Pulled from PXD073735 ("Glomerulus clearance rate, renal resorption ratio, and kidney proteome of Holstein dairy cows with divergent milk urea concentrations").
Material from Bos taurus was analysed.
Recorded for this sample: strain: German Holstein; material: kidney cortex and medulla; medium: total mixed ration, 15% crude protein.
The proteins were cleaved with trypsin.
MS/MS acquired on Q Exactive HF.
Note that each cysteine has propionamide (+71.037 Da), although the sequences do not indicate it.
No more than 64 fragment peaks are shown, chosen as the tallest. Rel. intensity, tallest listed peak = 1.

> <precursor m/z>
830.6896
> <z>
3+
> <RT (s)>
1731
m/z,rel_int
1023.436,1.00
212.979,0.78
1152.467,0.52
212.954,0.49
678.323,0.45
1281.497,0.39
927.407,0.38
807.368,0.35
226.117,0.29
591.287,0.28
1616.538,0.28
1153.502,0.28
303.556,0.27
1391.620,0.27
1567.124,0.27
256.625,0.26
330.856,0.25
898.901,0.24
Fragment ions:
| m/z | ion |
|---|---|
| 591.287 | y4 |
| 678.323 | y5 |
| 807.368 | y6 |
| 1023.436 | y8 |
| 1152.467 | y9 |
| 927.407 | b9 |
| 226.117 | internal PQ |
Rank 1: EGGPEKEAEGPQEESEESCLER
Assignment confidence: fairly confident
Alternatives: nothing close
Modified residues: only the fixed ones; Molecular formula: C99H156N28O45S; Error: -1.2 ppm; Intensity explained: 46%; Cleavages seen: 6 of 21; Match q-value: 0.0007; Taxon: Bos taurus